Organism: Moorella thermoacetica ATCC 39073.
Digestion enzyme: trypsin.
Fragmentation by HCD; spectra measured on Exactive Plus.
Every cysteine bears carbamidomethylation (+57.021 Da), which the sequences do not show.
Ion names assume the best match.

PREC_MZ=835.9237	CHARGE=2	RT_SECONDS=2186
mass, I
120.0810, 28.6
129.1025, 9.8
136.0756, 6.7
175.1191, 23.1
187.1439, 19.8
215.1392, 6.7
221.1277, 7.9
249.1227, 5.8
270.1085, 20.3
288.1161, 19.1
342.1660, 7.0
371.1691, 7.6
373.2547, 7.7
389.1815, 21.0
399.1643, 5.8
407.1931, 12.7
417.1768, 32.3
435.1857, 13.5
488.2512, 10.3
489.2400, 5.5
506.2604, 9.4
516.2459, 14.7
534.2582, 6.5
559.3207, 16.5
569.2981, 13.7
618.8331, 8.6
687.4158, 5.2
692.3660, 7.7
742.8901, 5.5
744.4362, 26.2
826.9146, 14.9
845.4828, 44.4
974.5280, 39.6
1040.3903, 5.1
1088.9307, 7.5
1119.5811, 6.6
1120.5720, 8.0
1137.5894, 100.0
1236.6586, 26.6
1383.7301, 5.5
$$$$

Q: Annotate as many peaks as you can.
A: {"immonium F": 120.0810, "immonium Y": 136.0756, "y1+": 175.1191, "internal TF-CO": 221.1277, "internal TF": 249.1227, "b3-H2O+": 270.1085, "b3+": 288.1161, "y3+": 373.2547, "a4+": 407.1931, "b4-H2O+": 417.1768, "b4+": 435.1857, "a5+": 506.2604, "b5-H2O+": 516.2459, "b5+": 534.2582, "y5+": 559.3207, "y10++": 569.2981, "y11++": 618.8331, "y6+": 687.4158, "y12++": 692.3660, "y13++": 742.8901, "y7+": 744.4362, "p-H2O++": 826.9146, "y8+": 845.4828, "y9+": 974.5280, "y10-H2O+": 1119.5811, "y10-NH3+": 1120.5720, "y10+": 1137.5894, "y11+": 1236.6586, "y12+": 1383.7301}

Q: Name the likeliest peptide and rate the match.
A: EGTFVYETGKGEVVR
Chance of being right: 99%